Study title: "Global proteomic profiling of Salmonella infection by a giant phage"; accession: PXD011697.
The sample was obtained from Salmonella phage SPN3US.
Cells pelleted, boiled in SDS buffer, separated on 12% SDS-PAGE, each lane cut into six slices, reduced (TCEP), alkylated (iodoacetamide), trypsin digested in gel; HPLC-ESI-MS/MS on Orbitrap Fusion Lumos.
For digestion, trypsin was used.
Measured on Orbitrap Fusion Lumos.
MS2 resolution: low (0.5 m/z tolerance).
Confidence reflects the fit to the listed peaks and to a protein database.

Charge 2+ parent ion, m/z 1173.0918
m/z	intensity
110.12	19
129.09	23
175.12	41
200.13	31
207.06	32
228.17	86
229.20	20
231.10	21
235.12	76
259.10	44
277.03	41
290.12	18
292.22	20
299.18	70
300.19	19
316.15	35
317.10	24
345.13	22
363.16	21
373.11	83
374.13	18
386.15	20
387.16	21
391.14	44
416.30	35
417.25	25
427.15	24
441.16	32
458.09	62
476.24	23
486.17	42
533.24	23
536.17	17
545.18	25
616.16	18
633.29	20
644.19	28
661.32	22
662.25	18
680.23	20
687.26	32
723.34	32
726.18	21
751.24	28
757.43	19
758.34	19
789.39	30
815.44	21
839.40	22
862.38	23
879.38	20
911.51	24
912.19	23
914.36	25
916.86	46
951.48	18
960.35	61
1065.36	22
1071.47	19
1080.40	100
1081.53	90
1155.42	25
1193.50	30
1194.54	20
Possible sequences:
1. LNAQPHGASLYLPMEGLNTYR (moderate)
2. INAQPHGASLYLPMEGLNTYR (very weak)
Annotation (top candidate): y9 (1080.40) | b2 (228.17) | b3 (299.18) | y1 (175.12) | y6 (723.34) | a2 (200.13) | y10 (1193.50) | b8 (789.39) | b4 (427.15) | y16^2 (911.51) | b6 (661.32) | a6 or b12^2 (633.29) | y10 isotope (1194.54) | imm(H) (110.12) | y4-NH3 (536.17)